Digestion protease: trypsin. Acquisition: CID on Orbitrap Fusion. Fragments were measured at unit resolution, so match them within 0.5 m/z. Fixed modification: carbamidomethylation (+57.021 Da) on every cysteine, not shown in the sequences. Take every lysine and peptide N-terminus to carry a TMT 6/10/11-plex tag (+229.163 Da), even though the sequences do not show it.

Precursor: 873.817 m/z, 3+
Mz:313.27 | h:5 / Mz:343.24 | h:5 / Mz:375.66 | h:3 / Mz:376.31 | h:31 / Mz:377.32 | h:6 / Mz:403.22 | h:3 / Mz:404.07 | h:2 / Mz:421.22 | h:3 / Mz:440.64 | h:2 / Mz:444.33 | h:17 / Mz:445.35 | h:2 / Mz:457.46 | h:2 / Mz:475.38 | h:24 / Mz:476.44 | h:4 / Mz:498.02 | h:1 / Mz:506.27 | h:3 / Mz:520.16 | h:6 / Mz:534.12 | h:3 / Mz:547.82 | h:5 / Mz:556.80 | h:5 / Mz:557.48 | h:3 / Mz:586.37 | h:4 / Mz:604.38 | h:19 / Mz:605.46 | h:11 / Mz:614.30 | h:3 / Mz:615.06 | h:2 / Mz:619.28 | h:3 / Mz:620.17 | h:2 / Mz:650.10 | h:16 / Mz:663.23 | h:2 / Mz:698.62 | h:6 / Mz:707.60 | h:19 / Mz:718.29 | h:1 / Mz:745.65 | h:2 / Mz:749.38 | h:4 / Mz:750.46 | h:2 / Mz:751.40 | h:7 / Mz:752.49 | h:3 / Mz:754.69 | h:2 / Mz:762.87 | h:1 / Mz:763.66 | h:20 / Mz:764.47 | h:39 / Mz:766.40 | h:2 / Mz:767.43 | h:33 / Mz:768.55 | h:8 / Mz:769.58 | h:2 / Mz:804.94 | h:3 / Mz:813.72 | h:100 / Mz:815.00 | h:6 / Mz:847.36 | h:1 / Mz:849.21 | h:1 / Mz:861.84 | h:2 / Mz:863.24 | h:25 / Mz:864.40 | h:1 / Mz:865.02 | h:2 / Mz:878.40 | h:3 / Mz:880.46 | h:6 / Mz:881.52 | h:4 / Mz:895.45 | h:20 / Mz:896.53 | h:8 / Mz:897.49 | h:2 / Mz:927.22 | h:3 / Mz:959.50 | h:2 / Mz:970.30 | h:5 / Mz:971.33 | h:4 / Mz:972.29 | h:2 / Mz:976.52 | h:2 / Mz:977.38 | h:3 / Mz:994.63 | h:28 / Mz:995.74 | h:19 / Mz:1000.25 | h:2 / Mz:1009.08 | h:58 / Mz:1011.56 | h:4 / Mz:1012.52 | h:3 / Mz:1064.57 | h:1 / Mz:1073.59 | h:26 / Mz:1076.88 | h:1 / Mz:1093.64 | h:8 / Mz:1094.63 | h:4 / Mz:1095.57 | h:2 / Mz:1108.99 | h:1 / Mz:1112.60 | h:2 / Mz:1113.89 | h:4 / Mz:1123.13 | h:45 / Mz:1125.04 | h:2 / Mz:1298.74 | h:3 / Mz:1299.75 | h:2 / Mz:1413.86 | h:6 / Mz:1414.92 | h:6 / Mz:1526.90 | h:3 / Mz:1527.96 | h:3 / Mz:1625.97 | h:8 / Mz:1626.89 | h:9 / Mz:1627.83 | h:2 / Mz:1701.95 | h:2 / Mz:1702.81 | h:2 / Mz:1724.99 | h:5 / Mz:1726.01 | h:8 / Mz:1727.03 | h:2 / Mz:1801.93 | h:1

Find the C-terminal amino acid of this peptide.
Lysine (K).

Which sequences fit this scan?
ITPPIEMTDADLVVQYEVK (0.99)

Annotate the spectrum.
| m/z | ion |
|---|---|
| 376.31 | y1 |
| 475.38 | y2 |
| 604.38 | y3 |
| 767.43 | y4 |
| 895.45 | y5 |
| 994.63 | y6 |
| 1093.64 | y7 |
| 343.24 | b1 |
| 444.33 | b2 |
| 751.40 | b5 |
| 880.46 | b6 |
| 1011.56 | b7 |
| 1112.60 | b8 |
| 614.30 | b9^2 |
| 1298.74 | b10 |
| 650.10 | b10^2 |
| 1413.86 | b11 |
| 707.60 | b11^2 |
| 1526.90 | b12 |
| 763.66 | b12^2 |
| 1625.97 | b13 |
| 813.72 | b13^2 |
| 1724.99 | b14 |
| 863.24 | b14^2 |
| 927.22 | b15^2 |
| 586.37 | y3-H2O |
| 749.38 | y4-H2O |
| 976.52 | y6-H2O |
| 377.32 | y1+i |
| 445.35 | b2+i |
| 476.44 | y2+i |
| 752.49 | b5+i |
| 768.55 | y4+i |
| 881.52 | b6+i |
| 896.53 | y5+i |
| 995.74 | y6+i |
| 1012.52 | b7+i |
| 1299.75 | b10+i |
| 1527.96 | b12+i |
| 1626.89 | b13+i |

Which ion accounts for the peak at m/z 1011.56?
m/z 1011.56 is due to b7, that is, the first 7 residues (ITPPIEM), charge 1+.

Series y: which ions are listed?
y1, y2, y3, y4, y5, y6 and y7.

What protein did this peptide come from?
Calnexin (PAPYR_413, A0ABQ8UVM9), residues 524 to 542.

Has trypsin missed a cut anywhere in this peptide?
No.